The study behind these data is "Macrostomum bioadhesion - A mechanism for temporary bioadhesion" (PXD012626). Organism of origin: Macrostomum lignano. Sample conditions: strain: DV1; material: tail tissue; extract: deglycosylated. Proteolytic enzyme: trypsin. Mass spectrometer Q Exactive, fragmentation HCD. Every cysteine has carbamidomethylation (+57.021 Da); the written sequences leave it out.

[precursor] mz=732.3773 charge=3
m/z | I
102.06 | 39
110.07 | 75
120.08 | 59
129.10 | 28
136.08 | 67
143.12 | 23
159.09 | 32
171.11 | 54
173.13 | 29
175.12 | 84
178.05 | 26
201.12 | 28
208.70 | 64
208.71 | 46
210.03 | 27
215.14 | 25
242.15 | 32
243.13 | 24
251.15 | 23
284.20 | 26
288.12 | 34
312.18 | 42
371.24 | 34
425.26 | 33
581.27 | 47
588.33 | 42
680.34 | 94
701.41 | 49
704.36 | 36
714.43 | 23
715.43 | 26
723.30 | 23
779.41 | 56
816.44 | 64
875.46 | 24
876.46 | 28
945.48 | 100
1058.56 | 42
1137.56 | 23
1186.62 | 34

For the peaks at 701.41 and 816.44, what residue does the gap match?
They sit 115.03 apart, and that matches aspartate (D) (residue mass 115.03).

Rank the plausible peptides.
1. SAHGDLVVTEGAIEDLYIHR (confidence 0.99)

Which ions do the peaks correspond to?
y1 175.12 | y2 312.18 | y3 425.26 | y4 588.33 | y5 701.41 | y6 816.44 | y7 945.48 | y8 1058.56 | y10 1186.62 | b6 581.27 | b7 680.34 | b8 779.41 | b12 1137.56 | internal VT-CO 173.13 | internal VT 201.12 | internal IE-CO 215.14 | internal GAI 242.15 | internal IE 243.13 | internal IH 251.15 | internal TEG 288.12 | imm. E 102.06 | imm. H 110.07 | imm. Y 136.08

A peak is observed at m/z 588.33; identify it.
m/z: 588.33 | Ion: y4 | Description: the last 4 residues (YIHR), charge 1+

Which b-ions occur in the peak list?
b6, b7, b8 and b12.

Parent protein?
CCHC-type domain-containing protein (A0A1I8G4U9), residues 3074 to 3093; it is shared, with other genes numbering 3.

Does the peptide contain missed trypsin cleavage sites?
None present.